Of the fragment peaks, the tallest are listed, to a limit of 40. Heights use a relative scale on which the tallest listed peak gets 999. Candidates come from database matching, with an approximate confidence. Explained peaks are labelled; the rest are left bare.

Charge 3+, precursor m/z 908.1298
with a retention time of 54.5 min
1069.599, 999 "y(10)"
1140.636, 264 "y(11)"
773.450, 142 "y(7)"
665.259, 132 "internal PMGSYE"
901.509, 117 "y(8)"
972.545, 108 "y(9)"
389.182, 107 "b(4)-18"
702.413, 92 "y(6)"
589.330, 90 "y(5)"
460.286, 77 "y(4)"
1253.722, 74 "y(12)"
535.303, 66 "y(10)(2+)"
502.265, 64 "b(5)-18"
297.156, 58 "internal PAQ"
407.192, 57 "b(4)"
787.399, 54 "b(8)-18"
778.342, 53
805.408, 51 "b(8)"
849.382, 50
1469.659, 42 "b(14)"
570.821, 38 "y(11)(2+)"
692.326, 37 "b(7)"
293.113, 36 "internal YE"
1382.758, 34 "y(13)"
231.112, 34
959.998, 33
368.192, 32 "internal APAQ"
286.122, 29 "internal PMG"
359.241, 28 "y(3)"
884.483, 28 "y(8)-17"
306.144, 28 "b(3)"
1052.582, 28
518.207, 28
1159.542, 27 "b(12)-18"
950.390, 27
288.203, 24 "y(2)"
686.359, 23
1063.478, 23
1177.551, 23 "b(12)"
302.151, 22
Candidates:
1. SAFTIGDLPMGSYEIAPAQALETAIR: firm, 99%
PTMs: none; Formula: C121H192N30O39S; Calculated monoisotopic mass: 2721.3684 Da; Mass error: -0.3 ppm; Protein: 3-methyl-2-oxobutanoate hydroxymethyltransferase (CTHT_0040620, G0SA12); Taxon: Chaetomium thermophilum; Measured neutral mass: 2721.368 Da; Stretches of unproven order: S1-F3, I5-D7, P9-S12, I25-R26

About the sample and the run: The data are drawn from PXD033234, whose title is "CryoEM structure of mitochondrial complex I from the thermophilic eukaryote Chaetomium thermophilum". The biological source of the sample is Thermochaetoides thermophila. Sample conditions: material: purified mitochondrial complex I. Protein digestion was performed with trypsin. Fragmentation: HCD; instrument: Orbitrap Fusion Lumos.